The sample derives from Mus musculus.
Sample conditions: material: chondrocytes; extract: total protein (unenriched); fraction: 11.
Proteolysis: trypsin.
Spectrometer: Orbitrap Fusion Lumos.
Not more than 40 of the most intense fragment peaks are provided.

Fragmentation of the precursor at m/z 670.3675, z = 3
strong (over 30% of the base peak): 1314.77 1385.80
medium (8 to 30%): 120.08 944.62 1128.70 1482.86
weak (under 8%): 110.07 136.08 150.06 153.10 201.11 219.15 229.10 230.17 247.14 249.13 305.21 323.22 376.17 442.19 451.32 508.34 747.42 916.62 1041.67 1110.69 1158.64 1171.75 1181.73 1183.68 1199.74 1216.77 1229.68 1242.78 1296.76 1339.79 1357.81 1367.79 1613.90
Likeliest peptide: [TMTpro]-RVIISAPSADAPMFVM, probability 0.99
PTMs: a TMTpro tag on the N-terminus | Chemical formula: C84[13C]7H150N20[15N]2O24S2 | Monoisotopic mass: 2008.0810 Da | Intensity explained: 89% | Cleavages seen: 10 of 15 | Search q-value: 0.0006 | Precursor neutral mass: 2008.081 Da | Residues whose order the peaks leave open: R1-A6
Assignments: {"120.08": "imm F", "150.06": "y1", "201.11": "int(PM-CO)", "219.15": "int(FV-CO)", "229.10": "int(PM)", "247.14": "int(FV)", "249.13": "y2", "305.21": "intact tag", "376.17": "int(PMF)", "442.19": "int(PSADA)", "916.62": "a6", "944.62": "b6", "1041.67": "b7", "1110.69": "b8-H2O", "1128.70": "b8", "1171.75": "a9", "1181.73": "b9-H2O", "1199.74": "b9", "1296.76": "b10-H2O", "1314.77": "b10", "1357.81": "a11", "1367.79": "b11-H2O", "1385.80": "b11", "1482.86": "b12", "1613.90": "b13"}